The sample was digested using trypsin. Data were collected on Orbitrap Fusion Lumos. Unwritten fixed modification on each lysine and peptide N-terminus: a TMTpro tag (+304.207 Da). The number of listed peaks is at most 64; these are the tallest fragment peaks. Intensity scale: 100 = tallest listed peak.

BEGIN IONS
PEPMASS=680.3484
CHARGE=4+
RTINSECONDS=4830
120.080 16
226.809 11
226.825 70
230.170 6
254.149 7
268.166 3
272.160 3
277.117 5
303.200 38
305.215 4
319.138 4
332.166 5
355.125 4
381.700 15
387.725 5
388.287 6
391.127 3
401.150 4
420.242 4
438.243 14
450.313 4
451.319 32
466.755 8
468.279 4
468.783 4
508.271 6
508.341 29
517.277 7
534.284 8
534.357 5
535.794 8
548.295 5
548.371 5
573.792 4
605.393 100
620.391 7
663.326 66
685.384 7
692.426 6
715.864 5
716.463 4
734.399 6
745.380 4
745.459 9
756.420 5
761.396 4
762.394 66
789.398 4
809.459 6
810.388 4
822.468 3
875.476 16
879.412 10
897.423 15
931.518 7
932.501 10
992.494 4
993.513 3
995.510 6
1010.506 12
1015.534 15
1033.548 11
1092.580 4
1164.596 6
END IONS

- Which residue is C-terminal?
  Lysine, K.

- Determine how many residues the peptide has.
  The peptide has 20 residues.

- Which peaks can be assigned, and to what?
  605.39 [y3]; 762.39 [b4]; 663.33 [b3]; 303.20 [y3^2]; 451.32 [y1]; 508.34 [y2]; 120.08 [Imm-F]; 875.48 [b5]; 1015.53 [b7-H2O]; 1033.55 [b7]; 932.50 [b6]; 534.28 [b2]; 931.52 [y7-CH4SO]; 254.15 [LGT-H2O internal]; 995.51 [y7]; 1164.60 [b8]; 734.40 [a4]; 420.24 [b1]; 305.22 [intact tag]; 319.14 [GNF internal]; 391.13 [GEGM(+15.99) internal]; 272.16 [LGT internal]

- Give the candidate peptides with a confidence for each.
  {"DNEVLGTMIGNFQGEGM(+15.99)PGK": "99%"}

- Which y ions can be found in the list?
  y1, y2, y3 and y7.

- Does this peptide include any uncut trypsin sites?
  No missed sites.

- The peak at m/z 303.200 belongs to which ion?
  The ion y3^2 gives the peak at m/z 303.200; it corresponds to the last 3 residues (PGK), charge 2+.